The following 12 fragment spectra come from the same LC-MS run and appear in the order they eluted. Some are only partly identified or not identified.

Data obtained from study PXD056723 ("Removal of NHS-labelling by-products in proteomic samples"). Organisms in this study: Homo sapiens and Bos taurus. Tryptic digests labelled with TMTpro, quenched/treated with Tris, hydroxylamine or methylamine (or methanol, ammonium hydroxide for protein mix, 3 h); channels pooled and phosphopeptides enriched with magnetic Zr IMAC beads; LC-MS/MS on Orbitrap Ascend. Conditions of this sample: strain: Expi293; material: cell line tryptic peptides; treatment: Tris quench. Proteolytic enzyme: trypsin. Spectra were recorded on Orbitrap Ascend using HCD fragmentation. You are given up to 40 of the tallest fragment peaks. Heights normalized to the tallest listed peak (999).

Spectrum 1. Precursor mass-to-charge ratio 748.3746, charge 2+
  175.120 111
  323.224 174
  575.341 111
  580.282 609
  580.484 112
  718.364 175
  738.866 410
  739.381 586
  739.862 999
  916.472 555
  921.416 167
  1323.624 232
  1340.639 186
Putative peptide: (tmtpro)-NRPEDYQGGR (probable, 90%)
Modified residues: a TMTpro tag on the N-terminus
Molecular formula: C56[13C]7H99N19[15N]2O21
Share of listed intensity explained: 68%
Precursor neutral mass: 1494.735 Da
Peak annotations:
  175.120 y1
  580.282 y5
  921.416 y8
  916.472 b5
  739.381 prec-H2O(2+)
  739.862 prec-NH3(2+)

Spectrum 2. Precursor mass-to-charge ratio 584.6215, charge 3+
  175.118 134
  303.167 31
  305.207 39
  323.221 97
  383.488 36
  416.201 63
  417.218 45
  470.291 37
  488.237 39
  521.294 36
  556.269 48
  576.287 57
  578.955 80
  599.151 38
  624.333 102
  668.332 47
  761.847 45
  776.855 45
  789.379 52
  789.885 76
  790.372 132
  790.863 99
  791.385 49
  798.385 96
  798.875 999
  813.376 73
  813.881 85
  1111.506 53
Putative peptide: (tmtpro)-SMTPAEREENQR (probable, 90%)
Modified residues: a TMTpro tag on the N-terminus
Molecular formula: C64[13C]7H119N21[15N]2O26S
Share of listed intensity explained: 24%
Precursor neutral mass: 1750.843 Da
Peak annotations:
  175.118 y1
  417.218 y3
  416.201 y6(2+)
  624.333 b3
  668.332 b9(2+)
  789.379 b11(2+)
  1111.506 y9-NH3
  578.955 prec-NH3(3+)
  789.885 b11(2+) isotope

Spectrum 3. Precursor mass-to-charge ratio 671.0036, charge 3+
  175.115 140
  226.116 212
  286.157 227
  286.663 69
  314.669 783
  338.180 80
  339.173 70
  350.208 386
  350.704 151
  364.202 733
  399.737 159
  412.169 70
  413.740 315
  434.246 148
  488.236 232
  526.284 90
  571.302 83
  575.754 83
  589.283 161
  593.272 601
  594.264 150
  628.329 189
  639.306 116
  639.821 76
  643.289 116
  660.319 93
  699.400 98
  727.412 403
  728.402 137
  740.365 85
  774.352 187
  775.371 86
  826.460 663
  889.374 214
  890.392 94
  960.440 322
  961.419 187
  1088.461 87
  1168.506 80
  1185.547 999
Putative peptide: (tmtpro)-EHGVVPQADNATPSER (probable, 90%)
Modified residues: a TMTpro tag on the N-terminus
Molecular formula: C78[13C]7H136N24[15N]2O30
Share of listed intensity explained: 77%
Precursor neutral mass: 2009.989 Da
Peak annotations:
  175.115 y1
  488.236 y4
  589.283 y5
  660.319 y6
  774.352 y7
  889.374 y8
  960.440 y9
  1185.547 y11
  593.272 y11(2+)
  434.246 b1
  571.302 b2
  286.157 b2(2+)
  628.329 b3
  314.669 b3(2+)
  727.412 b4
  364.202 b4(2+)
  826.460 b5
  413.740 b5(2+)
  526.284 b7(2+)
  643.289 y6-NH3
  1168.506 y11-NH3
  699.400 a4
  226.116 internal PQ

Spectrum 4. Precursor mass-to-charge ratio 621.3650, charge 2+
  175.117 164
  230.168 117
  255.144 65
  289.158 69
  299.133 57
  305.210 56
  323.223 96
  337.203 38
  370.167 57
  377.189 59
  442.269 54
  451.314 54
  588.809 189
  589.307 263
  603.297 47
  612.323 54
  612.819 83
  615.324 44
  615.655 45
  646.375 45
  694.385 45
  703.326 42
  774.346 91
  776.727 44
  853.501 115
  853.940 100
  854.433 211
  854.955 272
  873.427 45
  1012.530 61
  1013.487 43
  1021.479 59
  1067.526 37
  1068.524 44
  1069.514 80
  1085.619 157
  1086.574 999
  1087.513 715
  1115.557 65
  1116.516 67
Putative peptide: (tmtpro)-AQAAPAVGPR (uncertain, 55%); alternatively (tmtpro)-ANRGLPGPR (outside chance, 5%); alternatively another sequence or form (uncertain, 40%)
Different peptides fit this precursor.
Precursor neutral mass: 1240.715 Da
Peak annotations for the leading candidate:
  175.117 y1
  646.375 b4
  255.144 y2-NH3

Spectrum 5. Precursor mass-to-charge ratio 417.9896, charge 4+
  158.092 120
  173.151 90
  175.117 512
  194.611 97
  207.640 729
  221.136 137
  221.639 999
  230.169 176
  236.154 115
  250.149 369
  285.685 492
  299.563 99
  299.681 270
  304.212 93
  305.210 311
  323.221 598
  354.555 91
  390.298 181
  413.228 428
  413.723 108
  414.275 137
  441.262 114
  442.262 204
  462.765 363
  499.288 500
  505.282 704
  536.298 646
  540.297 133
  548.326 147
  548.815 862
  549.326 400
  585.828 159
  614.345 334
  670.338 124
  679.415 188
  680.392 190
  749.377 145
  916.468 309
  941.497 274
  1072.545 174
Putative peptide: (tmtpro)-HGVGRIDIVENR (probable, 90%)
Modified residues: a TMTpro tag on the N-terminus
Molecular formula: C65[13C]7H122N22[15N]2O21
Share of listed intensity explained: 38%
Precursor neutral mass: 1667.929 Da
Peak annotations:
  175.117 y1
  536.298 y9(2+)
  585.828 y10(2+)
  614.345 y11(2+)
  442.262 b1
  221.639 b1(2+)
  499.288 b2
  250.149 b2(2+)
  299.681 b3(2+)
  158.092 y1-NH3
  414.275 a1
  305.210 intact tag

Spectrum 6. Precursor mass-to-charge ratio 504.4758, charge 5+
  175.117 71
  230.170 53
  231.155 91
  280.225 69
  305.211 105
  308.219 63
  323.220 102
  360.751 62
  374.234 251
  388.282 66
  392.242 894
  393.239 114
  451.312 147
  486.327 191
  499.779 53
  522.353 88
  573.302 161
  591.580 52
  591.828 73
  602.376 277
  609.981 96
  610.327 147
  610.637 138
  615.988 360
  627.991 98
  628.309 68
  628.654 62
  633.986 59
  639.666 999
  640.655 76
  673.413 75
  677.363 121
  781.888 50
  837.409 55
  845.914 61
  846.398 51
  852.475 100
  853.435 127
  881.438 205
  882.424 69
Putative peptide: (tmtpro)-SPLAQMEEERREHVAK(tmtpro) (probable, 90%)
Modified residues: a TMTpro tag on the N-terminus and a TMTpro tag on K16
Molecular formula: C95[13C]14H182N28[15N]4O33S
Share of listed intensity explained: 54%
Precursor neutral mass: 2517.343 Da
Peak annotations:
  451.312 y1
  522.353 y2
  573.302 y11(3+)
  615.988 y12(3+)
  639.666 y13(3+)
  677.363 y14(3+)
  392.242 b1
  602.376 b3
  673.413 b4
  305.211 intact tag

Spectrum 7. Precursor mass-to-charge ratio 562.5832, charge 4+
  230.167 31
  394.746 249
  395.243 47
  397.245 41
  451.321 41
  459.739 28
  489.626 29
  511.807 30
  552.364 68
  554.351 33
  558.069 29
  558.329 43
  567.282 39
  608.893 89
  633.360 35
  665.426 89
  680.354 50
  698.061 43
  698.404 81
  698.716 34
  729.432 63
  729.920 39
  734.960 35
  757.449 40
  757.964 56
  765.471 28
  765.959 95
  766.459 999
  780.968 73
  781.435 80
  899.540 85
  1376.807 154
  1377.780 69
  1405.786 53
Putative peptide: (tmtpro)-MMLTHLVVRPGLGSK(tmtpro) (probable, 90%)
Modified residues: a TMTpro tag on the N-terminus and a TMTpro tag on K15
Molecular formula: C88[13C]14H177N23[15N]4O24S2
Share of listed intensity explained: 13%
Precursor neutral mass: 2246.304 Da
Peak annotations:
  451.321 y1
  765.471 y5
  608.893 y9(2+)
  665.426 y10(2+)
  781.435 b4
  459.739 b5(2+)
  558.329 prec-NH3(4+)

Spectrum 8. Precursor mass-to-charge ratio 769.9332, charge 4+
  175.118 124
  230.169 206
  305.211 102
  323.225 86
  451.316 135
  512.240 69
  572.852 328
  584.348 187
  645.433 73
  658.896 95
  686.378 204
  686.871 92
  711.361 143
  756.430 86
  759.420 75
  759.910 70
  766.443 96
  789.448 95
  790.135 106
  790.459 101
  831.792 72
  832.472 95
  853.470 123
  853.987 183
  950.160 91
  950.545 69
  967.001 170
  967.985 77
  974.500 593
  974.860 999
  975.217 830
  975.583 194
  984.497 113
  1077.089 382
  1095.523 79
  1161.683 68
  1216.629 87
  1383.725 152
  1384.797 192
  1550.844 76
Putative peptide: (tmtpro)-GFSDK(tmtpro)LDFLEGDQK(tmtpro)PLAQR (probable, 90%)
Modified residues: a TMTpro tag on the N-terminus, a TMTpro tag on K5 and a TMTpro tag on K14
Molecular formula: C120[13C]21H225N29[15N]6O40
Share of listed intensity explained: 23%
Precursor neutral mass: 3075.704 Da
Peak annotations:
  175.118 y1
  584.348 y5
  572.852 y7(2+)
  853.470 y12(2+)
  789.448 y15(3+)
  711.361 b4
  686.378 b7(2+)
  759.910 b8(2+)
  967.001 b12(2+)
  831.792 b14(3+)
  305.211 intact tag

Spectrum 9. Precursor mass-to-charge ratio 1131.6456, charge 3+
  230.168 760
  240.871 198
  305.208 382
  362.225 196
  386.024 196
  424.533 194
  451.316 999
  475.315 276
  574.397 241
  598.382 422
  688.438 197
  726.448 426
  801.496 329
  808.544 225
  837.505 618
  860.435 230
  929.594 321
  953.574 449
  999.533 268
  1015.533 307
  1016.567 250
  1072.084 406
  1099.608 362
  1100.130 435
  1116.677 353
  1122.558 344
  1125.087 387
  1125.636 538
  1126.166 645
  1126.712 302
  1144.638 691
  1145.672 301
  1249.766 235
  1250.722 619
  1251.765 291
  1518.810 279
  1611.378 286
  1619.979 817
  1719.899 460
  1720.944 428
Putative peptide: (tmtpro)-GLVNLQSGAPK(tmtpro)PEENPSLNIQFK(tmtpro) (probable, 90%)
Modified residues: a TMTpro tag on the N-terminus, a TMTpro tag on K11 and a TMTpro tag on K23
Molecular formula: C134[13C]21H253N33[15N]6O44
Share of listed intensity explained: 44%
Precursor neutral mass: 3391.915 Da
Peak annotations:
  451.316 y1
  598.382 y2
  726.448 y3
  953.574 y5
  1250.722 y8
  1719.899 y12
  475.315 b2
  574.397 b3
  688.438 b4
  801.496 b5
  1144.638 b9
  837.505 b11(2+)
  1072.084 b15(2+)
  1125.636 prec-H2O(3+)
  999.533 internal PK(tmtpro)PEEN

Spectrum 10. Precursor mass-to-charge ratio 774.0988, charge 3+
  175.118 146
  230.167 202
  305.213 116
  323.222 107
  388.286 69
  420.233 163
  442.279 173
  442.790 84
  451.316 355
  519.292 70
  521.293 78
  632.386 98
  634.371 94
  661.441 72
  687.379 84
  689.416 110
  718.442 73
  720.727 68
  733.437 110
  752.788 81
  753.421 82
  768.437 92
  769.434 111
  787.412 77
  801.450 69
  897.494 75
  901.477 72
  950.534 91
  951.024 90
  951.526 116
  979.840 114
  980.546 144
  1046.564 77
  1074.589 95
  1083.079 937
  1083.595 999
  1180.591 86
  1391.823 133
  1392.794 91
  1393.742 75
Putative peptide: (tmtpro)-DVIGFNMAGLDYLK(tmtpro)R (probable, 90%)
Modified residues: a TMTpro tag on the N-terminus and a TMTpro tag on K14
Molecular formula: C93[13C]14H172N22[15N]4O28S
Share of listed intensity explained: 21%
Precursor neutral mass: 2319.275 Da
Peak annotations:
  175.118 y1
  442.279 y4(2+)
  901.477 y13(2+)
  951.024 y14(2+)
  420.233 b1
  632.386 b3
  689.416 b4
  950.534 b6
  768.437 prec-NH3(3+)
  305.213 intact tag
  951.526 y14(2+) isotope

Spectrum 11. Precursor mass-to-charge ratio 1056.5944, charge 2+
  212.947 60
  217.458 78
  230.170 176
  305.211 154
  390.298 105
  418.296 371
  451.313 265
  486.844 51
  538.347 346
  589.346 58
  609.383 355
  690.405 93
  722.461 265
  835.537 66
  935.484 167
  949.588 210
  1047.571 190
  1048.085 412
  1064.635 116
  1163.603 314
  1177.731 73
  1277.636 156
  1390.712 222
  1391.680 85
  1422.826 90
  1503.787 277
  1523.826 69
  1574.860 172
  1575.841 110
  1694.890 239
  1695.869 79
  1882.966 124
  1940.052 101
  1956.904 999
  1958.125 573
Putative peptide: (tmtpro)-IGNTGGMLDNILASK(tmtpro) (secure, 99%)
Modified residues: a TMTpro tag on the N-terminus and a TMTpro tag on K15
Molecular formula: C79[13C]14H160N20[15N]4O28S
Share of listed intensity explained: 64%
Precursor neutral mass: 2111.174 Da
Peak annotations:
  451.313 y1
  538.347 y2
  609.383 y3
  722.461 y4
  835.537 y5
  949.588 y6
  1064.635 y7
  1523.826 y12
  1694.890 y14
  418.296 b1
  589.346 b3
  690.405 b4
  935.484 b7
  1163.603 b9
  1277.636 b10
  1390.712 b11
  1503.787 b12
  1574.860 b13
  390.298 a1
  1047.571 prec-H2O(2+)
  1048.085 prec-NH3(2+)
  305.211 intact tag

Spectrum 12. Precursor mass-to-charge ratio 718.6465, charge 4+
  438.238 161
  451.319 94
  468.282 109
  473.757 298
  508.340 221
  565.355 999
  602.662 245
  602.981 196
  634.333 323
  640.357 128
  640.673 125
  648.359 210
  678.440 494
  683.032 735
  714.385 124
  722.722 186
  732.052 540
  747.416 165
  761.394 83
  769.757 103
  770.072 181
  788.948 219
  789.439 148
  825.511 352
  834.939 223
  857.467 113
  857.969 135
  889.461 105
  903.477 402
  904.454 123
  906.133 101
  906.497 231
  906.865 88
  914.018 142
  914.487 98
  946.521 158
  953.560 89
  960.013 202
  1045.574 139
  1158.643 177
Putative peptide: (tmtpro)-EAELQAVLHPEFHIQFLGGK(tmtpro) (secure, 99%)
Modified residues: a TMTpro tag on the N-terminus and a TMTpro tag on K20
Molecular formula: C121[13C]14H209N29[15N]4O35
Share of listed intensity explained: 75%
Precursor neutral mass: 2870.557 Da
Peak annotations:
  451.319 y1
  508.340 y2
  565.355 y3
  678.440 y4
  825.511 y5
  953.560 y6
  788.948 y11(2+)
  857.467 y12(2+)
  914.018 y13(2+)
  634.333 b3
  747.416 b4
  946.521 b6
  1045.574 b7
  1158.643 b8
  648.359 b9(2+)
  834.939 b12(2+)
  903.477 b13(2+)
  602.662 b13(3+)
  960.013 b14(2+)
  640.357 b14(3+)
  683.032 b15(3+)
  732.052 b16(3+)
  769.757 b17(3+)
  714.385 prec-NH3(4+)
  857.969 y12(2+) isotope